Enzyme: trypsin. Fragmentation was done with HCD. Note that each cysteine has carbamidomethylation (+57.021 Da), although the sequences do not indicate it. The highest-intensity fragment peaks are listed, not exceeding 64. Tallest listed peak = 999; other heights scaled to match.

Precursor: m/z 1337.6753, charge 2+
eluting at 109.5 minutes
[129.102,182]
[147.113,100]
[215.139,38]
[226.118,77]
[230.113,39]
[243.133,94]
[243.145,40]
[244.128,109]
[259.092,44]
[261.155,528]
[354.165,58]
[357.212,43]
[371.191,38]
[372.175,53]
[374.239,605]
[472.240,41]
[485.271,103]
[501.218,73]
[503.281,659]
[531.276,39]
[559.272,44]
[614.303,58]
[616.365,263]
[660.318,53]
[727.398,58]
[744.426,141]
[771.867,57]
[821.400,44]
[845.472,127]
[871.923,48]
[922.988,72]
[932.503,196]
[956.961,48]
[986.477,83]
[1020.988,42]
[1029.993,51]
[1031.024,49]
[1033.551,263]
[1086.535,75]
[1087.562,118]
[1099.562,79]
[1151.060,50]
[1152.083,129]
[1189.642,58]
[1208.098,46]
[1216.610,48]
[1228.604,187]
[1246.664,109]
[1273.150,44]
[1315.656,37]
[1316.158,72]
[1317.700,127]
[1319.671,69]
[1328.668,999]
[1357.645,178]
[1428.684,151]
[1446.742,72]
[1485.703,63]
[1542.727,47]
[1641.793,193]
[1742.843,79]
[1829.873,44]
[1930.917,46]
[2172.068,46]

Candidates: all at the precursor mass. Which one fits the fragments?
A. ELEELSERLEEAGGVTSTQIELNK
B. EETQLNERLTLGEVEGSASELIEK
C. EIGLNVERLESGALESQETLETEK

Answer: A
Matched b and y ions: 41 for A, 3 for B and 4 for C.

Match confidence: very high
Annotated peaks: 129.102 = y1-H2O; 147.113 = y1; 215.139 = a2; 230.113 = int. TQ; 243.133 = b2; 243.145 = y2-H2O; 244.128 = y2-NH3; 259.092 = int. EE; 261.155 = y2; 354.165 = b3-H2O; 357.212 = y3-NH3; 371.191 = int. QIE; 372.175 = b3; 374.239 = y3; 472.240 = int. TQIE; 485.271 = y4-H2O; 501.218 = b4; 503.281 = y4; 614.303 = b5; 616.365 = y5; 727.398 = y6-NH3; 744.426 = y6; 771.867 = b14^2+; 821.400 = b15^2+; 845.472 = y7; 871.923 = b16^2+; 922.988 = y17^2+; 932.503 = y8; 956.961 = b18-H2O^2+; 986.477 = b8; 1020.988 = b19-H2O^2+; 1029.993 = b19^2+; 1031.024 = y19^2+; 1033.551 = y9; 1086.535 = b20^2+; 1087.562 = y20^2+; 1099.562 = b9; 1151.060 = b21^2+; 1152.083 = y21^2+; 1189.642 = y11; 1208.098 = y22-NH3^2+; 1216.610 = y22^2+; 1228.604 = b10; 1246.664 = y12; 1273.150 = y23^2+; 1317.700 = y13; 1328.668 = precursor-H2O^2+; 1357.645 = b11; 1428.684 = b12; 1446.742 = y14; 1485.703 = b13; 1542.727 = b14; 1641.793 = b15; 1742.843 = b16; 1829.873 = b17; 1930.917 = b18; 2172.068 = b20